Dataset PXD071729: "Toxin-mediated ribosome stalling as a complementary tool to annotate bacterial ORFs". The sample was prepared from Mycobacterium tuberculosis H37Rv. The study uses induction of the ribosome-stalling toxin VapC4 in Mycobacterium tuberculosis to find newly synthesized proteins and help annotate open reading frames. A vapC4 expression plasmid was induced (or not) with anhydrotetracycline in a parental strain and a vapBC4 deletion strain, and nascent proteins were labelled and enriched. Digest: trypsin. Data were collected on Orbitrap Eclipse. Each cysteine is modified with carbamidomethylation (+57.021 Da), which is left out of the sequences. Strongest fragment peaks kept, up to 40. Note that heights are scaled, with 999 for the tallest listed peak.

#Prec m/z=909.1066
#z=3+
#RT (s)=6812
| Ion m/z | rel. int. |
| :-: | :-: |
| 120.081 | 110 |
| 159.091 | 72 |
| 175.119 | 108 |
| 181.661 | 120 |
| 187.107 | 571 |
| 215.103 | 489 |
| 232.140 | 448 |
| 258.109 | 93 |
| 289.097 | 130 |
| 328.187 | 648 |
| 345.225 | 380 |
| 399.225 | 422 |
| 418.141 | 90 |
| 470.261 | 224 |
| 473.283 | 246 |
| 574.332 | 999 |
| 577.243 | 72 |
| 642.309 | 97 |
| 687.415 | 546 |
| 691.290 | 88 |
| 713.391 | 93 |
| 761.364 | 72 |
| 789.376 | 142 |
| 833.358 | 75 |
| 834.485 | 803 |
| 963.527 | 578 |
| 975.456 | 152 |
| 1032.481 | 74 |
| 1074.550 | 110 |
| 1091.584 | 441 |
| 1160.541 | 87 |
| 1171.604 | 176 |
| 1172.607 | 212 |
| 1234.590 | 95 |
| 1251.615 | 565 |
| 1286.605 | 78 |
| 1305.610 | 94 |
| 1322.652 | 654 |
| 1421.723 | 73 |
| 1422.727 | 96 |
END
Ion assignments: 175.119 is y1 +R, 232.140 is y2 +G, 345.225 is y3 +L, 473.283 is y4 +Q, 574.332 is y5 +T, 687.415 is y6 +I, 834.485 is y7 +F, 963.527 is y8 +E, 1091.584 is y9 +Q, 1251.615 is y10 +C, 1322.652 is y11 +A, 1421.723 is y12 +V, 215.103 is b2 +DV, 328.187 is b3 +L, 399.225 is b4 +A, 470.261 is b5 +A, 642.309 is b7 +GD, 789.376 is b8 +F, 975.456 is b9 +W, 1032.481 is b10 +G, 1160.541 is b12 +GA, 1074.550 is y9-NH3, 1234.590 is y10-NH3, 187.107 is a2, 258.109 is internal QE, 289.097 is internal CQ, 418.141 is internal CQE, 120.081 is imm F, 159.091 is imm W, 1422.727 is y12 13C
Ranked matches:
- DVLAAGDFWGGAGSVACQEFITQLGR (confident)
PTMs: only the fixed ones
Elemental formula: C120H181N33O38S
Calculated monoisotopic mass: 2724.2966 Da
Mass error: +0.5 ppm
Cleavages seen: 21 of 25
Neutral mass: 2724.298 Da
Order taken from the database: D1-V2, G6-D7, G11-A12, G13-S14